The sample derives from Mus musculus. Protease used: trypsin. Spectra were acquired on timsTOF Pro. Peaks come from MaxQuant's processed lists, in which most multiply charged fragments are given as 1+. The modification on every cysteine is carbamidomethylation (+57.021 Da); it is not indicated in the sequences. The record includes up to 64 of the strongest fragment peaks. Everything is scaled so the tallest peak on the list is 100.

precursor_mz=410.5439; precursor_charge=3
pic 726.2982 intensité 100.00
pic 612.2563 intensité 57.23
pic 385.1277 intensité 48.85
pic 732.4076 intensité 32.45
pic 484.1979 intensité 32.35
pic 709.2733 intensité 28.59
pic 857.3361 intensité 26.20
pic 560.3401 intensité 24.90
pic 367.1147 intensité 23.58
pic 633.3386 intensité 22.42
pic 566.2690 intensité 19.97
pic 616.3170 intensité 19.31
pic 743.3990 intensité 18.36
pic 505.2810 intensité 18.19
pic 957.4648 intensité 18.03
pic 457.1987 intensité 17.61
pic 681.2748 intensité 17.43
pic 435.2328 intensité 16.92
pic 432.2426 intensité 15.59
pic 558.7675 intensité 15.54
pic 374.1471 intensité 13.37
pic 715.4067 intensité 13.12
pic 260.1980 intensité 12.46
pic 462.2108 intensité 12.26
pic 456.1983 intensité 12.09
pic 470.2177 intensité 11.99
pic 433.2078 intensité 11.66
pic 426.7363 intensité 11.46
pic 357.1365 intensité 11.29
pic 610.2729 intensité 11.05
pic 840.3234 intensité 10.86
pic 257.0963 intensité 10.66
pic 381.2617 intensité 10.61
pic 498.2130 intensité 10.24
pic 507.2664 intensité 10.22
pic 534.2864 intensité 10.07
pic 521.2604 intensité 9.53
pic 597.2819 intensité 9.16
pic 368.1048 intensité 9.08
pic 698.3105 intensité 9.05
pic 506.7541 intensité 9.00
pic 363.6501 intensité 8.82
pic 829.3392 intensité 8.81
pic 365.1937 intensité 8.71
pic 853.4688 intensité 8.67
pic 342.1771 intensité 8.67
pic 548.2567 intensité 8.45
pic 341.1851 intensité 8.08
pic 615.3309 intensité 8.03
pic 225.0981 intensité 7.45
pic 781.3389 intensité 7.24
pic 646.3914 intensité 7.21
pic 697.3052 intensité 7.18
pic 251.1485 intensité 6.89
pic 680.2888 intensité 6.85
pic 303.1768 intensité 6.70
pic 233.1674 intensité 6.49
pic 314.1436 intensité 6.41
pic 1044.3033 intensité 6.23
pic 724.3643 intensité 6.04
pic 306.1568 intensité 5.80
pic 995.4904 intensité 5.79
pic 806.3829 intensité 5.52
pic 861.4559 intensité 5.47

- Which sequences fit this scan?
  ICSHVQNMIK
Estimated confidence: 99%
Other contenders: n/a

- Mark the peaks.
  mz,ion
260.1980,y2
435.2328,y7++
470.2177,a4
498.2130,b4
505.2810,y4
558.7675,y9++
597.2819,b5
616.3170,y5-NH3
633.3386,y5
732.4076,y6

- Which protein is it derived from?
  Large ribosomal subunit protein uL6 (Rpl9, P51410), residues 73 to 82 (shared; other genes: 1).

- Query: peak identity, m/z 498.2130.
  m/z 498.2130 is assigned as b4, that is, the first 4 residues (ICSH), charge 1+.

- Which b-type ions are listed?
  b4 and b5.